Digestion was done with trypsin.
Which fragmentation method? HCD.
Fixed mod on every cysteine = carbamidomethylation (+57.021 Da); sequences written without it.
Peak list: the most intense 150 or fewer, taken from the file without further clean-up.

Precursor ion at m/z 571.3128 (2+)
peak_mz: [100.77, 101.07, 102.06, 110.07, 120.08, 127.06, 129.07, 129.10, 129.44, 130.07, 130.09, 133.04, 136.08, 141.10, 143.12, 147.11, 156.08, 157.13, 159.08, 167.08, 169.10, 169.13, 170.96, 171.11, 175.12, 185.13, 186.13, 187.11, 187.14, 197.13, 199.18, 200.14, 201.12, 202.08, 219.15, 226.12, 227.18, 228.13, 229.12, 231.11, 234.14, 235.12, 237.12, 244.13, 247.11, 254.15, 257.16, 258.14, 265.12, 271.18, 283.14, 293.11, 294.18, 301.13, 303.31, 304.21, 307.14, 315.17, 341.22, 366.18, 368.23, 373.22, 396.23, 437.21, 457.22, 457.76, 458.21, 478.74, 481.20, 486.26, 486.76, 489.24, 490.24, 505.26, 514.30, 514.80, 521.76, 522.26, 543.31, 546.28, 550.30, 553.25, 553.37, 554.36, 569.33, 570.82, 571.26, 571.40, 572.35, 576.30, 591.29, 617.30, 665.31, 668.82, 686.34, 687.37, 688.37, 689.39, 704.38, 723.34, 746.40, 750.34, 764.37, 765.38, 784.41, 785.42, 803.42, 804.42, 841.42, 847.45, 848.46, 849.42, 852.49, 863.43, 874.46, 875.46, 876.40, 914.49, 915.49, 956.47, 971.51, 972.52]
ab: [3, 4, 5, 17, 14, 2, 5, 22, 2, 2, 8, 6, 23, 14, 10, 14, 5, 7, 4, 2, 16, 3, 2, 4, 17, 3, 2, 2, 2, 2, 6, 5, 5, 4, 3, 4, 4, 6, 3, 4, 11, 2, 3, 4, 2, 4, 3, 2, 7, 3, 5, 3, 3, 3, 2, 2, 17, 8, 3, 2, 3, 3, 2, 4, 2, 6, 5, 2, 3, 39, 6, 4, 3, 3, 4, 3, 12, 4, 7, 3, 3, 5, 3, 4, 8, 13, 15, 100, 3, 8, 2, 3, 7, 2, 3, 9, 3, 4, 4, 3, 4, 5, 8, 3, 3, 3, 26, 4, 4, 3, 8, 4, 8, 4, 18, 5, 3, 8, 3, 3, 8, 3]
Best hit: GIPAGGIATGAEK (confident, 99%)
Modified residues: none
Elemental formula: C49H84N14O17
Precursor error: -2.5 ppm
Intensity explained: 27%
Cleavages seen: 8 of 12
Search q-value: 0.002
Peptide ends: one end was not made by the enzyme
Residues whose order the peaks leave open: G1-I2, T9-E12
Matched peaks:
102.06: imm E
129.10: y1-H2O
130.09: y1-NH3
143.12: a2
147.11: y1
171.11: b2
226.12: int PAG
228.13: int GGI
258.14: y2-H2O
283.14: int PAGG
368.23: a5
396.23: b5
486.26: y11 2+
486.76: y11 2+ isotope
505.26: y5
576.30: y6
689.39: y7
746.40: y8
803.42: y9
804.42: y9 isotope
848.46: b11-H2O
874.46: y10
875.46: y10 isotope
971.51: y11
972.52: y11 isotope